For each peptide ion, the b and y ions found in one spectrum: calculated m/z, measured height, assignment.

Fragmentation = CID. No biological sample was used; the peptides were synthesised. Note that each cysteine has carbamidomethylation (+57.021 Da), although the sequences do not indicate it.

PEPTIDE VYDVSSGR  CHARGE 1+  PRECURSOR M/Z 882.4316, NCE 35
319.172 20 y3
378.166 90 b3
406.204 40 y4
477.234 20 b4
505.273 999 y5
620.300 90 y6

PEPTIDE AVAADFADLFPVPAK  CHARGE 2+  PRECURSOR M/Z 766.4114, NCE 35
242.150 20 b3
313.187 30 b4
315.203 889 y3
414.271 30 y4
428.214 50 b5
511.324 819 y5
575.282 120 b6
646.320 160 b7
658.392 699 y6
681.359 80 y13++
771.476 20 y7
874.430 480 b9
886.503 330 y8
957.540 310 y9
1021.499 789 b10
1104.609 180 y10
1118.552 20 b11
1217.620 999 b12
1219.636 210 y11
1290.673 80 y12
1361.710 60 y13
1385.710 90 b14

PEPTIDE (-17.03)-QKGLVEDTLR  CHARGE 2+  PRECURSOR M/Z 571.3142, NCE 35
175.119 20 y1
240.134 240 b2
288.203 30 y2
297.156 50 b3
389.251 240 y3
410.240 250 b4
484.258 10 b9++
504.278 310 y4
509.308 210 b5
633.320 999 y5
638.351 60 b6
732.389 829 y6
753.378 120 b7
845.473 60 y7
902.494 310 y8
967.509 20 b9

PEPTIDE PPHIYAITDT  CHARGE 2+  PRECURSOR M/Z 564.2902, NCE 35
235.092 110 y2
304.663 20 b5++
332.172 30 b3
336.140 140 y3
340.182 20 b6++
396.724 60 b7++
445.256 80 b4
447.248 90 b8++
449.224 60 y4
467.237 20 y8++
504.761 999 b9++
515.764 70 y9++
520.261 150 y5
608.319 150 b5
679.356 170 b6
683.325 60 y6
792.440 749 b7
796.409 50 y7
893.488 330 b8
1008.515 170 b9

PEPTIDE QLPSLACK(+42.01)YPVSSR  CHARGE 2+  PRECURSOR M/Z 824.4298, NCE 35
262.151 10 y2
349.183 60 y3
519.755 10 y8++
539.319 10 b5
545.304 360 y5
610.356 30 b6
611.816 20 y10++
703.858 999 y12++
708.367 170 y6
760.401 20 y13++
770.387 30 b7
878.473 60 y7
940.492 50 b8
1038.504 200 y8
1103.555 140 b9
1109.541 170 y9
1222.625 20 y10
1299.677 50 b11
1309.657 10 y11
1386.709 20 b12
1406.710 150 y12

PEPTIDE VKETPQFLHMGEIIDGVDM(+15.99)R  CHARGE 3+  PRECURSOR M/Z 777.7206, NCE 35
228.171 22 b2
229.634 11 b4++
268.628 22 y4++
278.160 22 b5++
322.154 337 y2
342.190 43 b6++
357.213 76 b3
411.195 22 y7++
415.724 22 b7++
437.181 65 y3
458.261 141 b4
467.737 33 y8++
472.266 43 b8++
532.258 130 y9++
536.250 65 y4
540.795 130 b9++
560.769 43 y10++
593.271 695 y5
606.316 163 b10++
626.289 206 y11++
634.826 76 b11++
683.372 337 b6
694.818 293 y12++
699.348 391 b12++
708.298 337 y6
751.361 228 y13++
755.890 510 b13++
812.432 402 b14++
821.382 467 y7
824.895 87 y14++
830.441 65 b7
869.945 445 b15++
888.924 65 y15++
898.456 87 b16++
934.466 185 y8
937.450 673 y16++
943.525 163 b8
947.990 65 b17++
987.974 261 y17++
1005.504 706 b18++
1052.495 999 y18++
1063.509 65 y9
1079.021 152 b19++
1080.584 130 b9
1116.543 22 y19++
1120.530 217 y10
1251.571 98 y11
1268.646 11 b11
1388.630 54 y12
1397.688 22 b12

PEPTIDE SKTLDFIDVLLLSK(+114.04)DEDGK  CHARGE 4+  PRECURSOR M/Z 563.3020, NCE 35
204.134 60 y2
215.637 10 b4++
216.134 20 b2
273.150 20 b5++
319.161 60 y3
346.684 30 b6++
403.188 180 y6++
411.222 30 y10+++
430.266 70 b4
444.245 30 y11+++
446.704 120 y7++
448.204 80 y4
460.740 30 b8++
482.588 50 y12+++
503.246 100 y8++
510.274 60 b9++
520.282 150 y13+++
545.293 150 b5
601.668 20 b15+++
607.647 20 y15+++
616.330 230 y10++
623.358 30 b11++
644.682 20 b16+++
665.864 70 y11++
679.900 40 b12++
692.361 170 b6
702.032 30 b18+++
721.723 20 y18+++
723.378 999 y12++
779.920 130 y13++
805.445 40 b7
853.454 30 y14++
892.401 20 y7
920.472 20 b8
1005.485 10 y8
1019.541 20 b9